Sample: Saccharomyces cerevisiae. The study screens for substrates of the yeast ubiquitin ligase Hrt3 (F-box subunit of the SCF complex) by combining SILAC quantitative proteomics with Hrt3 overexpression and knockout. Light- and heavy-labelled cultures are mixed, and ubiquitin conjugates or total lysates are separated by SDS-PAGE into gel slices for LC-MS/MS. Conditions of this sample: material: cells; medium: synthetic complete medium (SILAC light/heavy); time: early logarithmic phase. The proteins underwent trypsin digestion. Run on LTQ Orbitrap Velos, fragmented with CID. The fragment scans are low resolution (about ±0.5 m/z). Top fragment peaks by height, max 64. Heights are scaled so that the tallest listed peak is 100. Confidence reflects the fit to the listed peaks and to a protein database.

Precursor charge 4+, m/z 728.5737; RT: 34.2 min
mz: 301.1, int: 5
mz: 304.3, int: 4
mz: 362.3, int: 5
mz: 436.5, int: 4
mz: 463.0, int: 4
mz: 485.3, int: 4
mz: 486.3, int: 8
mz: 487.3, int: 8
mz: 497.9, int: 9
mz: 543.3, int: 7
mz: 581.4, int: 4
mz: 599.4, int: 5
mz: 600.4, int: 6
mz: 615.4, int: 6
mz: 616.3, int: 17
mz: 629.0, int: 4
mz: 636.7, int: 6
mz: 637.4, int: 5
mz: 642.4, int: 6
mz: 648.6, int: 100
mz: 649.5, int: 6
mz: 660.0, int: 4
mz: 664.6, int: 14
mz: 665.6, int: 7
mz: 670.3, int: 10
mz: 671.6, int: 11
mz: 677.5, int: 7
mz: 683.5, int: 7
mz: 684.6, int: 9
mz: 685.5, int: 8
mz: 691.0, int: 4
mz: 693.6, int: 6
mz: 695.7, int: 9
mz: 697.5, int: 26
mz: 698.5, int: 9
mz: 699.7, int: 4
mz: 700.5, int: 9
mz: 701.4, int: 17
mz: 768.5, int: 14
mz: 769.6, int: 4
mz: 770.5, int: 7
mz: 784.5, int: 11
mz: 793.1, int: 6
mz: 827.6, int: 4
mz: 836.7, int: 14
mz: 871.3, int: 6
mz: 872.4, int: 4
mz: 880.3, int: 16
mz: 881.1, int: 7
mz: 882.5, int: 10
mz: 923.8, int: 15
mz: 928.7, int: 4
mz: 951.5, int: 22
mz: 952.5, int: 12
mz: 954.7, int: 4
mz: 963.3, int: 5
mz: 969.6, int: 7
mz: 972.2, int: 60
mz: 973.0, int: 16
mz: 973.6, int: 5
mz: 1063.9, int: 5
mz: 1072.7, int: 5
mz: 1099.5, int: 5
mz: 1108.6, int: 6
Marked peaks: 304.3 = b2; 436.5 = b9-H3PO4++; 486.3 = b4-H3PO4 or y13+++; 497.9 = y9++; 615.4 = b13-H3PO4++; 616.3 = y17+++; 648.6 = y18+++; 664.6 = b13++ or y12++; 697.5 = b5; 698.5 = b5 M+1; 701.4 = b21-H3PO4+++; 768.5 = b6; 769.6 = b6 M+1; 770.5 = y7; 836.7 = y15++; 880.3 = y16++; 882.5 = b8; 923.8 = y17++; 951.5 = b9-H2O; 952.5 = b9-H2O M+1; 969.6 = b9; 972.2 = y18++; 1072.7 = y21++
Candidate: RFS(ph)IIAGGSPSSSQEAFDSHGNTEHGR
Confidence in the match: fairly high
Calculated mass: 2910.2682 Da
Precursor mass error: -0.9 ppm
Intensity explained: 61%
Cleavages seen: 10 of 26
Taxon: Saccharomyces cerevisiae
Neutral mass: 2910.266 Da
Order not fixed by the main ion series: R1-F2, S3-I5, S13-D18, S19-H20, G21-R27